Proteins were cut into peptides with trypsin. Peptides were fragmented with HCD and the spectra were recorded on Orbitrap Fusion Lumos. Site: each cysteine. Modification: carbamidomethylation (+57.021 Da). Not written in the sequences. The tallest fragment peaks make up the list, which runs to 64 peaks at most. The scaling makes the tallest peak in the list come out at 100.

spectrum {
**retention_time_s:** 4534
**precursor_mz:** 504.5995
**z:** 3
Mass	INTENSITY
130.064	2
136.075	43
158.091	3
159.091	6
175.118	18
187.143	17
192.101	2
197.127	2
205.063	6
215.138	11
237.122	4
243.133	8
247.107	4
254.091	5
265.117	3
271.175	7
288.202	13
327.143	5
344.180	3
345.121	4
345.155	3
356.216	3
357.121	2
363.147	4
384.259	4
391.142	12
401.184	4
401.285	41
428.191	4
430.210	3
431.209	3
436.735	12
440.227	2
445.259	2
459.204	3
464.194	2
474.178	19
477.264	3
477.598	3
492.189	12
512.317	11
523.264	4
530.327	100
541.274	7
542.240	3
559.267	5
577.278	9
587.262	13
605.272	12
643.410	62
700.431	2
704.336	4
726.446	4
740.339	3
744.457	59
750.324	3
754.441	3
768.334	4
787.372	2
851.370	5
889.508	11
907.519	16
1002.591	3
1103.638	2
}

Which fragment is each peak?
y1 +R 175.12, y2 +L 288.20, y3 +L 401.29, y4 +E 530.33, y5 +L 643.41, y6 +T 744.46, y7 +Y 907.52, b2 +M(ox)G 205.06, b3 +W 391.14, b4 +T 492.19, b5 +L 605.27, b6 +Y 768.33, y1-NH3 158.09, y2-NH3 271.18, y3-NH3 384.26, y4-H2O 512.32, y6-H2O 726.45, y7-H2O 889.51, y7-H2O 2+ 445.26, y8-H2O 1002.59, y9-H2O 1103.64, b3-CH4SO 327.14, b4-CH4SO 428.19, b4-H2O 474.18, b5-CH4SO 541.27, b5-H2O 587.26, b6-CH4SO 704.34, b6-H2O 750.32, b7-H2O 851.37, a3 363.15, a4 464.19, a5 577.28, a6 740.34, int(TL-CO) 187.14, int(TL-H2O) 197.13, int(TL) 215.14, int(YT-CO) 237.12, int(LE) 243.13, int(YT-H2O) 247.11, int(YT) 265.12, int(TLE) 344.18, int(GWT) 345.16, int(LEL) 356.22, Y immonium 136.08, W immonium 159.09

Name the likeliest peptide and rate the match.
M(ox)GWTLYTLELLR
ID confidence: 99%

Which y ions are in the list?
y1, y2, y3, y4, y5, y6 and y7.

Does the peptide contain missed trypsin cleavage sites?
Missed cleavages: none.